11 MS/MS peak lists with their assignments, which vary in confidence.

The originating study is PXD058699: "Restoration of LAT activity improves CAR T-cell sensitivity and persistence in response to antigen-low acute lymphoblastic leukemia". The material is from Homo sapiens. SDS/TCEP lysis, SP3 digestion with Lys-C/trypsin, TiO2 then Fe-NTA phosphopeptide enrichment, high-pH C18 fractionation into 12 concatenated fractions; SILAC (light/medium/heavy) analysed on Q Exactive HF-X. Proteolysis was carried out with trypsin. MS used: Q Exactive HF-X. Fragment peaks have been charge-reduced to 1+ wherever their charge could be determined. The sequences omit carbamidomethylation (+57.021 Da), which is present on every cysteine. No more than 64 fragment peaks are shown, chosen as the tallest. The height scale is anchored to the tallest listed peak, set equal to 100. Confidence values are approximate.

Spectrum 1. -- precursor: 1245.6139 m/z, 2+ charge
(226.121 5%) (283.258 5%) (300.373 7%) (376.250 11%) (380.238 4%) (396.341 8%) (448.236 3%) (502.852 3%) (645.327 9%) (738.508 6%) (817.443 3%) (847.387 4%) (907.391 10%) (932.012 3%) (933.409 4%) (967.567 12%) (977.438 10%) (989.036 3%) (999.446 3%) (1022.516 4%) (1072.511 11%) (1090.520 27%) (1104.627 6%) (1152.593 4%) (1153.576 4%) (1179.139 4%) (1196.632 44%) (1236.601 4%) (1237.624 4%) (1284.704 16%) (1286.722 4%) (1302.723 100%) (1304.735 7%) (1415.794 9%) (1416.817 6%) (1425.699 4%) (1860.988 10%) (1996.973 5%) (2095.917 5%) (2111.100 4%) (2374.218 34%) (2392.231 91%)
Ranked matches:
1. GYLT[+79.9663]DLNSMIPTHGGDINDIK[+4.0251]K[+4.0251] - good
What each peak is:
- 283.258: y2
- 396.341: y3
- 645.327: b6-H3PO4
- 738.508: y6
- 817.443: y15++
- 933.409: b17++
- 967.567: y9
- 977.438: b9-H3PO4
- 1090.520: b10-H3PO4
- 1104.627: y10
- 1196.632: parent-H3PO4++
- 1236.601: parent-H2O++
- 1284.704: y12-H2O
- 1302.723: y12
- 1415.794: y13
- 1425.699: b13-H3PO4
- 1860.988: y17

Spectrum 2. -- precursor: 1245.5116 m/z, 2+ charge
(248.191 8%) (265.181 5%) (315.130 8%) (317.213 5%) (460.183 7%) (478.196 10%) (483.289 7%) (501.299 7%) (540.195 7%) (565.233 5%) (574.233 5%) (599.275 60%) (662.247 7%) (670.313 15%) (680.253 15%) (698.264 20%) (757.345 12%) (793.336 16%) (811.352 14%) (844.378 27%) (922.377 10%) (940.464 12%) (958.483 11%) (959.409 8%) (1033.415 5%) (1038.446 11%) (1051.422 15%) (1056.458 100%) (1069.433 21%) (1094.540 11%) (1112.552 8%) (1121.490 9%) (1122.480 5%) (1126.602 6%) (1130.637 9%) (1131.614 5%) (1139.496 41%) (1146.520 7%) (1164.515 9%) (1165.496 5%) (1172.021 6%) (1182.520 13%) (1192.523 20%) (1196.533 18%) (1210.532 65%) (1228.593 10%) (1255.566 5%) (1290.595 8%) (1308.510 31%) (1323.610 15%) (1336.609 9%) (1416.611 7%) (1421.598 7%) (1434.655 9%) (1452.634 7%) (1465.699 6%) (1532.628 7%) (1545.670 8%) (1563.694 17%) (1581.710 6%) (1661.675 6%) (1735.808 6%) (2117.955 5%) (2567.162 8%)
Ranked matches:
1. SASSYSDIEEIAT[+79.9663]PDSSAPSS[+79.9663]PK[+4.0251] - good
What each peak is:
- 248.191: y2
- 315.130: b4-H2O
- 317.213: y3-H3PO4
- 478.196: b5-H2O
- 501.299: y5-H3PO4
- 565.233: b6-H2O
- 599.275: y5
- 670.313: y6
- 680.253: b7-H2O
- 698.264: b7
- 757.345: y7
- 793.336: b8-H2O
- 811.352: b8
- 844.378: y8
- 922.377: b9-H2O
- 958.483: y10-H3PO4
- 959.409: y9
- 1038.446: y10-H2O
- 1051.422: b10-H2O
- 1056.458: y10
- 1069.433: b10
- 1139.496: y11-H3PO4
- 1164.515: b11-H2O
- 1182.520: b11
- 1196.533: parent-H3PO4++
- 1210.532: y12-H3PO4
- 1308.510: y12
- 1323.610: y13-H3PO4
- 1421.598: y13
- 1532.628: y14-H2O
- 1581.710: y15-H3PO4
- 1661.675: y15-H2O

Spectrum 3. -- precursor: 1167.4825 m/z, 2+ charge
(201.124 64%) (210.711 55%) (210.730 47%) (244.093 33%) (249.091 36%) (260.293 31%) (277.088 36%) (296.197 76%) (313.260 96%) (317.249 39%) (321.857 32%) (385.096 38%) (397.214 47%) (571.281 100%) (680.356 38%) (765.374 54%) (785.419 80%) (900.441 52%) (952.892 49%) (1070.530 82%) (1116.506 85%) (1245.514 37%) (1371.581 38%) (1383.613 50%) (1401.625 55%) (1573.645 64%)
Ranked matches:
1. LSLFSDGDSS[+79.9663]ESEDTLSSSER[+6.0201] - tentative
2. LSLFSDGDS[+79.9663]SESEDTLSSSER[+6.0201] - speculative
Same sequence; the site is what is uncertain.
What each peak is, assuming the first:
- 201.124: b2
- 296.197: b3-H2O
- 397.214: y3
- 571.281: y5
- 785.419: y7
- 900.441: y8
- 1116.506: y10
- 1401.625: y13-H3PO4
- 1573.645: y15-H3PO4

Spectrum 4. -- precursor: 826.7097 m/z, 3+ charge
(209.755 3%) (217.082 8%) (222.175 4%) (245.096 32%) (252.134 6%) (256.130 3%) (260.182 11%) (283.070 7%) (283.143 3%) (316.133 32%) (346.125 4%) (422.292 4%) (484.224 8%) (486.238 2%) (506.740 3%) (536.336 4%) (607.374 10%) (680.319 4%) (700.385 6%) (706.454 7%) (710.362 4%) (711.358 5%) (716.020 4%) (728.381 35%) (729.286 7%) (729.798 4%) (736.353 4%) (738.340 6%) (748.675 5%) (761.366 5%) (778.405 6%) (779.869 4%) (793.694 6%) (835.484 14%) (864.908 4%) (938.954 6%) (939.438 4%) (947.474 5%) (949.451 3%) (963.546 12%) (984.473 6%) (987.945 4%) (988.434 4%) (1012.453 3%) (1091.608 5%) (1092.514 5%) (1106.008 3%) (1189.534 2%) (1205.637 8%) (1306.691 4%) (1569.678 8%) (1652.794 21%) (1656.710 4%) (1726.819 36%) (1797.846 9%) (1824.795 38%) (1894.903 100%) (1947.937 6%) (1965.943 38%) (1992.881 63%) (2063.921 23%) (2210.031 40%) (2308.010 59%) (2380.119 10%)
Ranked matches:
1. AVPM[+15.9949]APAPASPGSSNDSSAR[+6.0201]S[+79.9663]QER[+6.0201] - speculative
2. AVPM[+15.9949]APAPASPGSSNDS[+79.9663]SAR[+6.0201]SQER[+6.0201] - speculative
3. AVPM[+15.9949]APAPASPGSSNDSS[+79.9663]AR[+6.0201]SQER[+6.0201] - speculative
Same sequence; the site is what is uncertain.
What each peak is, assuming the first:
- 245.096: int(PM[+15.9949])
- 256.130: int(PAS)
- 316.133: int(PM[+15.9949]A)
- 484.224: int(PM[+15.9949]APA)
- 486.238: b5
- 506.740: y8++
- 736.353: y14-H3PO4++
- 779.869: y15-H3PO4++
- 987.945: y19-H2O++
- 988.434: y19-NH3++
- 1012.453: y8
- 1569.678: y14
- 1656.710: y15
- 1726.819: y17-H3PO4
- 1797.846: y18-H3PO4
- 1824.795: y17
- 1894.903: y19-H3PO4
- 1965.943: y20-H3PO4
- 1992.881: y19
- 2063.921: y20
- 2210.031: y22-H3PO4
- 2308.010: y22

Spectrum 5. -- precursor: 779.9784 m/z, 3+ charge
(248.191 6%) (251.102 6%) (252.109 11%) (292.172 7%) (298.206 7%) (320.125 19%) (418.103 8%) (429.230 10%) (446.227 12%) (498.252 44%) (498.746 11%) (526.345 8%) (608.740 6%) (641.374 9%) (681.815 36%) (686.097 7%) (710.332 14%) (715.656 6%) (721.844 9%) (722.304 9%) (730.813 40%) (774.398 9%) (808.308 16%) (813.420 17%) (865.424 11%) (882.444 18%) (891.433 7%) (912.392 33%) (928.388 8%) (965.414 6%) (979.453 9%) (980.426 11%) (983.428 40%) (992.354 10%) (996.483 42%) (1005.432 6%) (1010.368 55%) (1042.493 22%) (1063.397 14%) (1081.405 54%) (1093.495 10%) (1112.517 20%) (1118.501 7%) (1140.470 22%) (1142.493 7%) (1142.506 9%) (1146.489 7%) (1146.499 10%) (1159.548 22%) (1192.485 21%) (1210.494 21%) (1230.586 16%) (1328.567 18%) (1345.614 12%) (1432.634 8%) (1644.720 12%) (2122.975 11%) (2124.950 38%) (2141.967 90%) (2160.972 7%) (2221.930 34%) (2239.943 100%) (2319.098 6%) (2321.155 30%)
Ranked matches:
1. R[+6.0201]EHS[+79.9663]PDSDAYNS[+79.9663]GDDK[+4.0251]NEK[+4.0251] - firm
What each peak is:
- 292.172: b2
- 429.230: b3
- 498.252: b4-H3PO4
- 498.746: y9-H3PO4++
- 526.345: y4
- 641.374: y5
- 710.332: b6-H3PO4
- 722.304: y12++
- 808.308: b6
- 813.420: y7
- 882.444: y8-H3PO4
- 912.392: b8-H3PO4
- 980.426: y8
- 983.428: b9-H3PO4
- 992.354: b8-H2O
- 996.483: y9-H3PO4
- 1010.368: b8
- 1063.397: b9-H2O
- 1081.405: b9
- 1146.489: b10-H3PO4
- 1159.548: y10-H3PO4
- 1230.586: y11-H3PO4
- 1328.567: y11
- 1345.614: y12-H3PO4
- 1432.634: y13-H3PO4
- 1644.720: y15-H3PO4

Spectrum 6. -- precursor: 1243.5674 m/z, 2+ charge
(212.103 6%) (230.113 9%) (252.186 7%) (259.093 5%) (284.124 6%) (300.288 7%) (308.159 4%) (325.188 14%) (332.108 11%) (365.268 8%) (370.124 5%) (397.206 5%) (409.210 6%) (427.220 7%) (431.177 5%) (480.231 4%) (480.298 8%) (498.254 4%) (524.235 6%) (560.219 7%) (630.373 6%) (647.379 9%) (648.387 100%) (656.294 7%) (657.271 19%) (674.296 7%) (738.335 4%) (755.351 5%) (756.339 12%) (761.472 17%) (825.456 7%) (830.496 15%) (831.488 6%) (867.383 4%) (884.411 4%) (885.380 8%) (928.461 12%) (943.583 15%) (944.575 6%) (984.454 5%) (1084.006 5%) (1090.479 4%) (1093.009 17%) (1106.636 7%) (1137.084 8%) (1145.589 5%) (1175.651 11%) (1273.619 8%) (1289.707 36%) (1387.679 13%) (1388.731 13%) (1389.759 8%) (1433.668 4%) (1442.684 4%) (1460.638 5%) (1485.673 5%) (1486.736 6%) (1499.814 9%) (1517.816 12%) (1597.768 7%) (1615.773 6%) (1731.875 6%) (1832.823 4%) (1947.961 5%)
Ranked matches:
1. QTITDDVEVNS[+79.9663]YLS[+79.9663]LPADLTK[+4.0251] - firm
What each peak is:
- 212.103: b2-H2O
- 230.113: b2
- 252.186: y2
- 284.124: int(PAD)
- 325.188: b3-H2O
- 332.108: int(TDD)
- 365.268: y3
- 397.206: int(LPAD)
- 427.220: b4-NH3
- 431.177: int(TDDV)
- 480.298: y4
- 498.254: int(PADLT)
- 630.373: y6-H2O
- 648.387: y6
- 656.294: b6-H2O
- 657.271: b6-NH3
- 674.296: b6
- 755.351: b7-H2O
- 756.339: b7-NH3
- 761.472: y7
- 830.496: y8-H3PO4
- 884.411: b8-H2O
- 885.380: b8-NH3
- 928.461: y8
- 943.583: y9-H3PO4
- 984.454: b9-NH3
- 1106.636: y10-H3PO4
- 1273.619: y11-H3PO4
- 1387.679: y12-H3PO4
- 1485.673: y12
- 1486.736: y13-H3PO4
- 1615.773: y14-H3PO4

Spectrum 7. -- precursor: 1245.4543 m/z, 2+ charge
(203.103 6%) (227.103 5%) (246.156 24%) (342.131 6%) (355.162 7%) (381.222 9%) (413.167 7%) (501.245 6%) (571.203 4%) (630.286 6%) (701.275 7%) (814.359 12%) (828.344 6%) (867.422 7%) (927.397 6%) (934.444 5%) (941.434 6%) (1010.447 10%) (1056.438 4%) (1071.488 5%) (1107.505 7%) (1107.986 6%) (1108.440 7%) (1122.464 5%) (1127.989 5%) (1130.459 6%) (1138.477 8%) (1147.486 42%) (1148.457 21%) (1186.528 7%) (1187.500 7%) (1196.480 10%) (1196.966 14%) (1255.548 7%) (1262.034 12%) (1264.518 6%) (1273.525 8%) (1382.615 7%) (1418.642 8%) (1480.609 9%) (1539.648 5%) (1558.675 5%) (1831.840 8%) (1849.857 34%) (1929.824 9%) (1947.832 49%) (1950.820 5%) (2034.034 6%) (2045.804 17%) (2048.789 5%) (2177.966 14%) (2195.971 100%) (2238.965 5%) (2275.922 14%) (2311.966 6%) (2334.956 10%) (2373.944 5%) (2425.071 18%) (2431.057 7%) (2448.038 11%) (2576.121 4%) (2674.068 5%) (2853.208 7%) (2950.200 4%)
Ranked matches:
1. SSGDPEQIKEDS[+79.9663]LS[+79.9663]EES[+79.9663]ADAR - good
What each peak is:
- 246.156: y2
- 501.245: y5-H3PO4
- 630.286: y6-H3PO4
- 701.275: b7
- 814.359: b8
- 1071.488: b10
- 1186.528: b11
- 1255.548: b12-H3PO4
- 2045.804: y17-H3PO4

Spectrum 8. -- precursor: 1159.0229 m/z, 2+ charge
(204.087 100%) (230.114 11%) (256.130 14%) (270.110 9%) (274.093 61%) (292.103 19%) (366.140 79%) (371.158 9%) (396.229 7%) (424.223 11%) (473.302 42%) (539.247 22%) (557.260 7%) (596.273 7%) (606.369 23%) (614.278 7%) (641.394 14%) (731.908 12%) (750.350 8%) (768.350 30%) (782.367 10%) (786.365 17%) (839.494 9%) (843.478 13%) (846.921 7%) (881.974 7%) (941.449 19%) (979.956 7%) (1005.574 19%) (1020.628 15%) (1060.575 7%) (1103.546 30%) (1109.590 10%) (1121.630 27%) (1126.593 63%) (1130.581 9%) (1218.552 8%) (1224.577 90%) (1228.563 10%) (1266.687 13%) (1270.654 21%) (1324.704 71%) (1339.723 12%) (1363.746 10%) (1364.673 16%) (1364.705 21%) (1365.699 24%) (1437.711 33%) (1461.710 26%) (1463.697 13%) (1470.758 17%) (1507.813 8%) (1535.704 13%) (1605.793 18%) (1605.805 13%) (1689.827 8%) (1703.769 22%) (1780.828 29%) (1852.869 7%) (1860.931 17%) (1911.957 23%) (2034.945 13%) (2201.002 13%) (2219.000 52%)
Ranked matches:
1. ESAAPASPAPS[+79.9663]PAPS[+79.9663]PTPAPPQK[+4.0251] - good
What each peak is:
- 230.114: int(SAA)
- 256.130: int(PAS)
- 270.110: b3-H2O
- 424.223: int(PASPA)
- 473.302: y4
- 596.273: b7-H2O
- 614.278: b7
- 641.394: y6
- 768.350: y14++
- 782.367: b9
- 839.494: y8
- 846.921: y17-H3PO4++
- 979.956: y19++
- 1005.574: y10-H3PO4
- 1103.546: y10
- 1437.711: y14-H3PO4
- 1535.704: y14
- 1605.793: y16-H3PO4
- 1703.769: y16
- 1860.931: y19-H3PO4

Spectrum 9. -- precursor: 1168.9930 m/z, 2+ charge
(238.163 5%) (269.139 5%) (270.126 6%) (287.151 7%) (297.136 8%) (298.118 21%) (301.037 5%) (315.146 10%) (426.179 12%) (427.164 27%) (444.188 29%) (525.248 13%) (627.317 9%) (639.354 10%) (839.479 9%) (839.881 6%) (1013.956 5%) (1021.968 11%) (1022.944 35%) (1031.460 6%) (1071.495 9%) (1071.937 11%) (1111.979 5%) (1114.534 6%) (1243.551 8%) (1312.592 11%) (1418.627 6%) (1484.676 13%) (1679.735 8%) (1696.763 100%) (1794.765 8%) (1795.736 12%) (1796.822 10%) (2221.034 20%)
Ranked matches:
1. QWEVPDTAS[+79.9663]ECDSLNSSIGR[+6.0201] - good
2. QWEVPDT[+79.9663]ASECDSLNSSIGR[+6.0201] - speculative
Same sequence; the site is what is uncertain.
What each peak is, assuming the first:
- 238.163: y2
- 287.151: a2
- 297.136: b2-H2O
- 298.118: b2-NH3
- 315.146: b2
- 426.179: b3-H2O
- 427.164: b3-NH3
- 444.188: b3
- 525.248: b4-H2O
- 639.354: y6
- 839.479: y8
- 1114.534: y10
- 1243.551: y11
- 1312.592: y12-H3PO4
- 1484.676: y14-H3PO4
- 1696.763: y16-H3PO4
- 1794.765: y16

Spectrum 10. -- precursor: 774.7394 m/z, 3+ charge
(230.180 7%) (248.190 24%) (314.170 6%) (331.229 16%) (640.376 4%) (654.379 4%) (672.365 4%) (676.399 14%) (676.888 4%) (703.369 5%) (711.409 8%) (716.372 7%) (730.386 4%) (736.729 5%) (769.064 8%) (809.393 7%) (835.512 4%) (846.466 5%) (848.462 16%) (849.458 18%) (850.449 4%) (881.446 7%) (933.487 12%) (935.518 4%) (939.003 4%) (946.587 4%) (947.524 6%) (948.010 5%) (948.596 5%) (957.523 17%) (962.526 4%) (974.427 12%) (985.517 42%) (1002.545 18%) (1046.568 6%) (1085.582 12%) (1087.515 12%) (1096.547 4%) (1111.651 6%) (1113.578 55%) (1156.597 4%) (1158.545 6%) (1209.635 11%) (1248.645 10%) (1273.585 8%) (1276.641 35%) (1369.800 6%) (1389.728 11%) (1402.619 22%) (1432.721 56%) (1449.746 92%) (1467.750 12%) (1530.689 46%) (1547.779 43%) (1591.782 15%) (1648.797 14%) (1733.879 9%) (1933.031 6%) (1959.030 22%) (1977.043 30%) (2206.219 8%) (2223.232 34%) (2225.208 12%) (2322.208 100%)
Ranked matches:
1. R[+6.0201]LELGESGHQYLSDGLK[+4.0251]T[+79.9663]PK[+4.0251] - firm
What each peak is:
- 230.180: y2-H2O
- 248.190: y2
- 331.229: y3-H3PO4
- 769.064: parent-NH3+++
- 835.512: y8-H3PO4
- 846.466: y7
- 848.462: b8
- 881.446: b16++
- 933.487: y8
- 939.003: b17-NH3++
- 947.524: b17++
- 948.596: y9-H3PO4
- 957.523: a9
- 985.517: b9
- 1046.568: y9
- 1085.582: a10
- 1096.547: b10-NH3
- 1111.651: y10-H3PO4
- 1113.578: b10
- 1209.635: y10
- 1248.645: a11
- 1276.641: b11
- 1389.728: b12
- 1591.782: b14
- 1648.797: b15
- 1977.043: b18-H3PO4
- 2322.208: parent

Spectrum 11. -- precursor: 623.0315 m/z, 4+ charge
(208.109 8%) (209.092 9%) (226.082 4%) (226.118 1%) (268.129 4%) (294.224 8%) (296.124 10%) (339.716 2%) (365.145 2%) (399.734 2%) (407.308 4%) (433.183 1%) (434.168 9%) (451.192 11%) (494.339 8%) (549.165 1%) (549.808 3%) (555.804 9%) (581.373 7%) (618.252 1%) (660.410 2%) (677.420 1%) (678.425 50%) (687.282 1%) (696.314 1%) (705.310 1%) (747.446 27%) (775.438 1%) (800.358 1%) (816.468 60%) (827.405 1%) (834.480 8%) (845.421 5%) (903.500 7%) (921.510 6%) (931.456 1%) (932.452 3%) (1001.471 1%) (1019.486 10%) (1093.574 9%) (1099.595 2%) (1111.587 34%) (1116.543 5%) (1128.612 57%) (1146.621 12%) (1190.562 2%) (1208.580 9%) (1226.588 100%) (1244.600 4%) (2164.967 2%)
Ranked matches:
1. QLY[+79.9663]GPDAM[+15.9949]PTHACCLSPSLIR[+6.0201] - tentative
2. QLYGPDAM[+15.9949]PT[+79.9663]HACCLSPSLIR[+6.0201] - speculative
Same sequence; the site is what is uncertain.
What each peak is, assuming the first:
- 294.224: y2
- 339.716: y6++
- 407.308: y3
- 494.339: y4
- 660.410: y6-H2O
- 678.425: y6